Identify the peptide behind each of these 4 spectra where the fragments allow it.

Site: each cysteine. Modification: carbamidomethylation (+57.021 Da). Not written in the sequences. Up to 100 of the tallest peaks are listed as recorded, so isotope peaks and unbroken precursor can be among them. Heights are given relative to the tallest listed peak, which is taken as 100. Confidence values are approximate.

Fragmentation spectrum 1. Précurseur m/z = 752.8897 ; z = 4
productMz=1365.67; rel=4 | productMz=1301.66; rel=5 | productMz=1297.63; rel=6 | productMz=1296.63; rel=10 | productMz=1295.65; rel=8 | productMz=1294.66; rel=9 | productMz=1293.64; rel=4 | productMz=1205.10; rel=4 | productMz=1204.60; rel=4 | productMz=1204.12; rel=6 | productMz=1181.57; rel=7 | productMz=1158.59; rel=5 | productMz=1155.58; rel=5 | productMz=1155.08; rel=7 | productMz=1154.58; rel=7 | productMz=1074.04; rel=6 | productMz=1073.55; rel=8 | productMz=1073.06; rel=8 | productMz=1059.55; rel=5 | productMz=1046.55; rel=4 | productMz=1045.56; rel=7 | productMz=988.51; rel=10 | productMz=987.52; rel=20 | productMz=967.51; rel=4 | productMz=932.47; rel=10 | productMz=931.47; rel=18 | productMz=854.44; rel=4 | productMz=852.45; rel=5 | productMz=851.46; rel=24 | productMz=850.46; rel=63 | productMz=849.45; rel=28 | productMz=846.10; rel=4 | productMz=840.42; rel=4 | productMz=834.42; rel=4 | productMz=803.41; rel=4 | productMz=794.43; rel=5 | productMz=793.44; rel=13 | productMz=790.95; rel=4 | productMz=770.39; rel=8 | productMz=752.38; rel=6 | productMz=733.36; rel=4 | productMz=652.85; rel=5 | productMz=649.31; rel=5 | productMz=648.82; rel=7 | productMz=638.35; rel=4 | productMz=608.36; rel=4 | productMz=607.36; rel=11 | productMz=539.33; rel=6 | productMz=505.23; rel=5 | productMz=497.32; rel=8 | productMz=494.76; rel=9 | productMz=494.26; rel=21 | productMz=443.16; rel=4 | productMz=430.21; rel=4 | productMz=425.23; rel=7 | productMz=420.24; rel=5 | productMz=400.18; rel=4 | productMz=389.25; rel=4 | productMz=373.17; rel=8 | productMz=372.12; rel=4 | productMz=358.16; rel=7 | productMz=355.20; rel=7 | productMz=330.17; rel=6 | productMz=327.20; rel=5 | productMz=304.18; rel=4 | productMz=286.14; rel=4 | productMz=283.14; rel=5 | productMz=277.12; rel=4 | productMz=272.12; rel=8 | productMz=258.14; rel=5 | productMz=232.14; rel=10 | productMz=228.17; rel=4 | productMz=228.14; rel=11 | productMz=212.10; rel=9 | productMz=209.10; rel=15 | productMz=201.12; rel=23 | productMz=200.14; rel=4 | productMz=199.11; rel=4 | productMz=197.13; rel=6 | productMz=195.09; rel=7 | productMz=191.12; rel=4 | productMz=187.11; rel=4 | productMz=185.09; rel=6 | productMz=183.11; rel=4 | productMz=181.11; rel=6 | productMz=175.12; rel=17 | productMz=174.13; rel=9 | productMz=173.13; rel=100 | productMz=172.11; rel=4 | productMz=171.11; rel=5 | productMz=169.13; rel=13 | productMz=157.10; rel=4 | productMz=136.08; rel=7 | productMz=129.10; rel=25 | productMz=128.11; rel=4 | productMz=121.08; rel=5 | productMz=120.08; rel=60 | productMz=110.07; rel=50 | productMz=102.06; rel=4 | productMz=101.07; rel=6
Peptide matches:
1. SLGDVQVYPDRGTVAFGSGLHGWAFTIR at M+2: near certain
Share of listed intensity explained: 58%
Protein: Elongation factor 2 (cot-3, Q96X45)
Organism: Neurospora crassa
Order taken from the database: S1-L2, V5-Q6, P9-L20, A24-F25, T26-I27
Assignments: 173.13 a2, 850.46 y7, 120.08 imm F, 110.07 imm H, 851.46 y7 13C, 201.12 b2, 494.26 y8(2+), 987.52 y8, 175.12 y1, 793.44 y6, 607.36 y5, 228.14 int(VQ), 988.51 y8 13C, 174.13 a2 13C, 494.76 y8(2+) 13C, 373.17 b4, 1073.06 y20(2+), 272.12 int(GDV), 1154.58 y21(2+), 1155.08 y21(2+) 13C, 136.08 imm Y, 195.09 int(HG), 101.07 imm Q, 1204.12 y22(2+), 752.38 precursor(4+), 171.11 int(LG), 794.43 y6 13C, 327.20 int(VQV), 1155.58 y21(2+) 13C2, 121.08 imm F 13C, 258.14 b3, 400.18 int(GDVQ), 430.21 int(DRGT), 304.18 y5(2+), 200.14 int(VQ-CO), 183.11 b2-H2O, 286.14 int(LGD), 389.25 y3

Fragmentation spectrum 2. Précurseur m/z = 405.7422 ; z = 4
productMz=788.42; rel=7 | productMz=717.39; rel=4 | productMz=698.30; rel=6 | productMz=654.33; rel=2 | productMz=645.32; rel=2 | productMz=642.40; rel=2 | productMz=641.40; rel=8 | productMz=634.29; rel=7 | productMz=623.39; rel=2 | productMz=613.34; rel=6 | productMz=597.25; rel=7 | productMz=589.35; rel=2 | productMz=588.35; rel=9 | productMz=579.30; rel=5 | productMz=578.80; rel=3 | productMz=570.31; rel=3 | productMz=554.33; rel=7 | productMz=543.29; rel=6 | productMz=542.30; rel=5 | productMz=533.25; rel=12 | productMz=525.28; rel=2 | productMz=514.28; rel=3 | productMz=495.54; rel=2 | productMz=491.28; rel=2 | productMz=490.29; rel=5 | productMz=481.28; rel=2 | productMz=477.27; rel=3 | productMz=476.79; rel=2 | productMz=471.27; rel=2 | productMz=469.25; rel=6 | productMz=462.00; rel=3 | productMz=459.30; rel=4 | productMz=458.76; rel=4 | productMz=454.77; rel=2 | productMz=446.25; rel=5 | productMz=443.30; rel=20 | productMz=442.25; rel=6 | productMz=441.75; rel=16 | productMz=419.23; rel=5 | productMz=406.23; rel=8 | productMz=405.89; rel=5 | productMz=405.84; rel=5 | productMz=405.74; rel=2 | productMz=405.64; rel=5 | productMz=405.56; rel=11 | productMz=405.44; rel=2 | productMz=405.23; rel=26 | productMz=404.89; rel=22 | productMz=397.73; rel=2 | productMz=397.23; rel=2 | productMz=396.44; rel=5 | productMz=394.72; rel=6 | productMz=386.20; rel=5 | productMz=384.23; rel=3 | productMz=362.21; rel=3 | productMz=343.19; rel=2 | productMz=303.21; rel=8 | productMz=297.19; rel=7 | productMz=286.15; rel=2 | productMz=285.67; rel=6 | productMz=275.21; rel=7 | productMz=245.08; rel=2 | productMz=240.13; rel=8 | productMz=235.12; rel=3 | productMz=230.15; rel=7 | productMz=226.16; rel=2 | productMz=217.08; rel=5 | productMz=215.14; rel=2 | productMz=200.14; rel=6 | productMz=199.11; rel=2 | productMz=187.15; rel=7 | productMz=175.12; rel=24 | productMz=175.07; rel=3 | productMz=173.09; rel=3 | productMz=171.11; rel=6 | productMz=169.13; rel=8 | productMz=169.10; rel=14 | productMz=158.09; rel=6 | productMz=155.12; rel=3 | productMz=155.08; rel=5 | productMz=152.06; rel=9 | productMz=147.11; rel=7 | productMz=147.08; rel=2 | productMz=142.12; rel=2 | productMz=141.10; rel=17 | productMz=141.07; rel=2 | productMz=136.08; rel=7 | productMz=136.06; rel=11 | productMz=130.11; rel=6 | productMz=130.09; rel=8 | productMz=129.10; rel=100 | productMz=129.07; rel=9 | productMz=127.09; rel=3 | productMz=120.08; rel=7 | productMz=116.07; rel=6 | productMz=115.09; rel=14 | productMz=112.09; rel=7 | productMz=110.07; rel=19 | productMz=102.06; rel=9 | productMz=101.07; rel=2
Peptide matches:
1. KE[+14.0157]TKPAAAPAPTPAKK: long shot
2. KETK[+14.0157]PAAAPAPTPAKK: long shot
Assignments for the first candidate: 129.10 y1-H2O, 443.30 y4, 130.09 y1-NH3, 641.40 y6, 147.11 y1, 275.21 y2, 130.11 y1-H2O 13C, 446.25 b9-NH3(2+), 490.29 b10(2+), 362.21 b7-NH3(2+), 481.28 b10-H2O(2+), 397.23 b8-H2O(2+), 454.77 b9(2+), 642.40 y6 13C, 623.39 y6-H2O, 397.73 b8-NH3(2+)

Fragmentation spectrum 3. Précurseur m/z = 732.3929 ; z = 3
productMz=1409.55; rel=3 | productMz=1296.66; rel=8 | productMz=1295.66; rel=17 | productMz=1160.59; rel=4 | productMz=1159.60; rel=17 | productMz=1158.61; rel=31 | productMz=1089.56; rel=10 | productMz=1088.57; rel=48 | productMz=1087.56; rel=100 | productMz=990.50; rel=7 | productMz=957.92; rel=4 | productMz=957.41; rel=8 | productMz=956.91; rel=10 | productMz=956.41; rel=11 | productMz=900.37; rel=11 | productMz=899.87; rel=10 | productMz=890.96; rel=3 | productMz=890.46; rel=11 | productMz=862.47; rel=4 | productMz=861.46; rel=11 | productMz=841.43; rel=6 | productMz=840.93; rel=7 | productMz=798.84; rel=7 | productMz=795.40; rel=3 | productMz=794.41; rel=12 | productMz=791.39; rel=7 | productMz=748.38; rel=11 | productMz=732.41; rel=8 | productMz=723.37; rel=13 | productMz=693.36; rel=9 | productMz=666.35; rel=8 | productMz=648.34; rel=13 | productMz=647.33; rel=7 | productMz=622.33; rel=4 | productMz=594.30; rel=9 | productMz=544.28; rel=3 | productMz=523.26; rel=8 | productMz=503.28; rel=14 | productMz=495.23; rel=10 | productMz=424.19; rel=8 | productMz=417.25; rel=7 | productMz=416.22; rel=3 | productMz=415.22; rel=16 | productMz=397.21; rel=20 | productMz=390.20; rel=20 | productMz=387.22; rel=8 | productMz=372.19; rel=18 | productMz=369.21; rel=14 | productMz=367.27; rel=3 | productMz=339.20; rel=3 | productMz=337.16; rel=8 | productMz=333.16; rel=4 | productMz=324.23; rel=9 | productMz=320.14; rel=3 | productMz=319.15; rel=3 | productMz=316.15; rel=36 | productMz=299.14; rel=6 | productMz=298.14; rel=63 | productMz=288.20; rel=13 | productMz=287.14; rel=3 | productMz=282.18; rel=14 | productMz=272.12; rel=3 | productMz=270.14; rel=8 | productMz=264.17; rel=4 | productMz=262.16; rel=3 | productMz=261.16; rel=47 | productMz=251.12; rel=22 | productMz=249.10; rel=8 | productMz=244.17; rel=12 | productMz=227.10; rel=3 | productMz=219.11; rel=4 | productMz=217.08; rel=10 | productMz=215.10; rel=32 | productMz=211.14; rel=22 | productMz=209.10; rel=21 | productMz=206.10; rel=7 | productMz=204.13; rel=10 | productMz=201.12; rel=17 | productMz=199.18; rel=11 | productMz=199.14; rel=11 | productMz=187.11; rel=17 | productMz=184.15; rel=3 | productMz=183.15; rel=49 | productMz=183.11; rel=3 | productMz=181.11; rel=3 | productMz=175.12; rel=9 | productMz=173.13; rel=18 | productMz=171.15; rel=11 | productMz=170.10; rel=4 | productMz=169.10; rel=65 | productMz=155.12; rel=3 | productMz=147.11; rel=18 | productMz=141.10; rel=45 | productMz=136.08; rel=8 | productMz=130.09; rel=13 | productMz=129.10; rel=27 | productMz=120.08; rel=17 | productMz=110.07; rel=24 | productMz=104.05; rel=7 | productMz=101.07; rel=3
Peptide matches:
1. VDTVVVSAQHAPEITTEELR at M+1: very likely
Share of listed intensity explained: 44%
Protein: S-adenosylmethionine synthase (eth-1, P48466)
Organism: Neurospora crassa
Order taken from the database: V1-D2, S7-Q9, T16-E17
Assignments: 1087.56 y9, 298.14 b3-H2O, 1088.57 y9 13C, 316.15 b3, 215.10 b2, 1158.61 y10, 110.07 imm H, 397.21 b4-H2O, 187.11 a2, 1159.60 y10 13C, 1295.66 y11, 415.22 b4, 648.34 y11(2+), 288.20 y2, 890.46 y16(2+), 861.46 y7, 748.38 y6, 1089.56 b11-H2O, 175.12 y1, 594.30 b12-NH3(2+), 387.22 a4, 424.19 int(SAQH), 337.16 int(AQH), 1296.66 y11 13C, 990.50 y8, 647.33 y5, 791.39 y14(2+), 840.93 y15(2+), 417.25 y3, 841.43 y15(2+) 13C, 299.14 b3-H2O 13C, 862.47 y7 13C, 287.14 int(SAQ), 416.22 b4 13C, 544.28 y9(2+), 101.07 imm Q, 890.96 y16(2+) 13C

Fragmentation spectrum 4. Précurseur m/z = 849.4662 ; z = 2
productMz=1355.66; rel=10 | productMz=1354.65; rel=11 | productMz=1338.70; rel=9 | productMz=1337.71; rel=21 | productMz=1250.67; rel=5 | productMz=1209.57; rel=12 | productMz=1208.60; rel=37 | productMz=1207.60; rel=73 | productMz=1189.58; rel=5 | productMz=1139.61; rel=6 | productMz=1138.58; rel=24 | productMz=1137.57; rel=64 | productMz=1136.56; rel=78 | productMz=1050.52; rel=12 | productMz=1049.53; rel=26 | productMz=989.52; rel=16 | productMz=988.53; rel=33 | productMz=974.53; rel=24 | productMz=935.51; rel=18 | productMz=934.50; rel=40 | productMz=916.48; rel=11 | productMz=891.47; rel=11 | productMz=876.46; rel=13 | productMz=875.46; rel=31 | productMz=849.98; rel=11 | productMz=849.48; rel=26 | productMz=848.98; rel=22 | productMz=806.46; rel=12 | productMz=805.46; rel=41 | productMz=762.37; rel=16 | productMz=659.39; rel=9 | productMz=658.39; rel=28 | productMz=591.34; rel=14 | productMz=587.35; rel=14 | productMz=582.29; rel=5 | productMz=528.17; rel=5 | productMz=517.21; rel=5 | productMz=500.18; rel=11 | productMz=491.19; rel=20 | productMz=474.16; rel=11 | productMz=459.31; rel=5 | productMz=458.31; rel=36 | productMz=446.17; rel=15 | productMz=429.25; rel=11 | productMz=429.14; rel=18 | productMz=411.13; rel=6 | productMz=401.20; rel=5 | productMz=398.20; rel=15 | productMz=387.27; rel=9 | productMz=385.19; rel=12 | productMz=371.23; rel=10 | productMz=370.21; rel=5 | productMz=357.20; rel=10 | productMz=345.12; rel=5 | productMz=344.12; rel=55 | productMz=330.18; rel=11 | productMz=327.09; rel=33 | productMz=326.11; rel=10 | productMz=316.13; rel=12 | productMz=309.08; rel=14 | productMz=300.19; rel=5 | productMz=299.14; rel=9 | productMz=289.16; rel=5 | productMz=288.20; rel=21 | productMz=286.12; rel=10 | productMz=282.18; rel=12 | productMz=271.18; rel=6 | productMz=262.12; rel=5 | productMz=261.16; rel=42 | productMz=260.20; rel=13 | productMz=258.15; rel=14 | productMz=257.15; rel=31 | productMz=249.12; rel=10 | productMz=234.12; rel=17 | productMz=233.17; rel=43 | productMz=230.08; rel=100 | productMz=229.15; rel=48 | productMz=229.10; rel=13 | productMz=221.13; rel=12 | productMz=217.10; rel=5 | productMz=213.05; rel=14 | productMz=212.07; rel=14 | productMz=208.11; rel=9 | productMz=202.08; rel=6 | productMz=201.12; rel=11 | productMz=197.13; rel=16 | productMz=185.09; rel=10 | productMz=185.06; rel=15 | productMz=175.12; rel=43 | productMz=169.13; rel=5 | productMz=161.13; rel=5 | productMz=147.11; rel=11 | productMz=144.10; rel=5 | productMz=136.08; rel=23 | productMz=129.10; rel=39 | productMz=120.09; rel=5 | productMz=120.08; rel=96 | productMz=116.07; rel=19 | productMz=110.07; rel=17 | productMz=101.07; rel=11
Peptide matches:
1. FLVSLYVLSKEEGGR at M+1: near certain
Share of listed intensity explained: 20%
Protein: Elongation factor Tu (NCU03737, Q1K7X3)
Organism: Neurospora crassa
Order taken from the database: F1-L2, L5-Y6, S9-E12
Assignments: 120.08 imm F, 175.12 y1, 233.17 a2, 261.16 b2, 875.46 y8, 974.53 y9, 136.08 imm Y, 1337.71 y12, 762.37 y7, 282.18 int(LVS-H2O), 429.25 b4-H2O, 1338.70 y12 13C, 289.16 y3, 300.19 int(LVS), 1250.67 y11

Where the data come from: The sample analysed here came from Neurospora crassa. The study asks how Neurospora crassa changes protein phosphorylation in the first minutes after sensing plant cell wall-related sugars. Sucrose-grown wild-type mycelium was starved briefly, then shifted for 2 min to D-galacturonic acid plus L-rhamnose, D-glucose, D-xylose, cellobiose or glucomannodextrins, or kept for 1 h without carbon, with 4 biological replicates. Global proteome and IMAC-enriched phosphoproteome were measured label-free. Sample details: strain: FGSC 2489; genotype: wild type; medium: Vogel's salts, pre-grown on 2% sucrose; treatment: cellobiose; dose: 0.5%; time: 2 minute. The protein sample was treated with trypsin for digestion. Acquisition instrument: Q Exactive.